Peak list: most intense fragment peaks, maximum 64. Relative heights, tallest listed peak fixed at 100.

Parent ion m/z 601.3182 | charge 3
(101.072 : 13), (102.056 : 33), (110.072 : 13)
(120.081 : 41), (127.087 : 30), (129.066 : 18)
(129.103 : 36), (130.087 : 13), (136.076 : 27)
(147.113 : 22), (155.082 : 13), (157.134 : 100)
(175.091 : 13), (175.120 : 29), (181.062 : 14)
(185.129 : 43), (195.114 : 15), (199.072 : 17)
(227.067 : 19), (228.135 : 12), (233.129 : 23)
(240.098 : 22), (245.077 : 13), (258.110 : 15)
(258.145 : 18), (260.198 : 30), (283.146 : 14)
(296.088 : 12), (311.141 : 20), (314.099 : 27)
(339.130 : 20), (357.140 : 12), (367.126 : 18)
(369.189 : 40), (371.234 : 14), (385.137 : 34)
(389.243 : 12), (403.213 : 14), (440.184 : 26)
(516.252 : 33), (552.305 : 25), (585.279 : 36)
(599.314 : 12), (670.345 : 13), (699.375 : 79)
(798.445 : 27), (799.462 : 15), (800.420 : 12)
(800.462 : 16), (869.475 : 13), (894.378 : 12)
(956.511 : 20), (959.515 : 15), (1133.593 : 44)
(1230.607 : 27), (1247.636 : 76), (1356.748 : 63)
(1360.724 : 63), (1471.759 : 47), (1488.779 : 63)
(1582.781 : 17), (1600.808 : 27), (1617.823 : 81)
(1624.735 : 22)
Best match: ALEQLNGFELAGRPMR
Assignment confidence: 0.99
Mods: none; Molecular formula: C78H128N24O23S; Calculated mass: 1800.9305 Da; Intensity explained: 46%; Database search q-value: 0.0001; Measured neutral mass: 1800.933 Da
Peak labels:
(101.072 : 13) imm(Q), (102.056 : 33) imm(E), (110.072 : 13) ?
(120.081 : 41) imm(F), (127.087 : 30) ?, (129.066 : 18) int AG
(129.103 : 36) ?, (130.087 : 13) ?, (136.076 : 27) ?
(147.113 : 22) ?, (155.082 : 13) ?, (157.134 : 100) a(2)
(175.091 : 13) ?, (175.120 : 29) y(1), (181.062 : 14) ?
(185.129 : 43) b(2), (195.114 : 15) ?, (199.072 : 17) ?
(227.067 : 19) ?, (228.135 : 12) int LN, (233.129 : 23) ?
(240.098 : 22) int EQ-H2O, (245.077 : 13) ?, (258.110 : 15) int EQ
(258.145 : 18) ?, (260.198 : 30) ?, (283.146 : 14) ?
(296.088 : 12) ?, (311.141 : 20) ?, (314.099 : 27) ?
(339.130 : 20) ?, (357.140 : 12) ?, (367.126 : 18) ?
(369.189 : 40) ?, (371.234 : 14) ?, (385.137 : 34) ?
(389.243 : 12) ?, (403.213 : 14) y(3), (440.184 : 26) ?
(516.252 : 33) ?, (552.305 : 25) ?, (585.279 : 36) ?
(599.314 : 12) y(5)-NH3, (670.345 : 13) y(6)-NH3, (699.375 : 79) ?
(798.445 : 27) ?, (799.462 : 15) ?, (800.420 : 12) ?
(800.462 : 16) y(7), (869.475 : 13) ?, (894.378 : 12) ?
(956.511 : 20) ?, (959.515 : 15) ?, (1133.593 : 44) y(10)
(1230.607 : 27) y(11)-NH3, (1247.636 : 76) y(11), (1356.748 : 63) ?
(1360.724 : 63) y(12), (1471.759 : 47) y(13)-NH3, (1488.779 : 63) y(13)
(1582.781 : 17) ?, (1600.808 : 27) y(14)-NH3, (1617.823 : 81) y(14)
(1624.735 : 22) ?

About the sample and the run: The specimen is from Homo sapiens. Conditions of this sample: strain: MCF7; material: whole cell lysate; extract: affinity pull-down on immobilised UNC0965 (biotinylated UNC0638). The proteins underwent trypsin digestion. Recorded on Q Exactive. Multiply charged fragments may be listed at their singly charged m/z, since the data were charge-deconvoluted.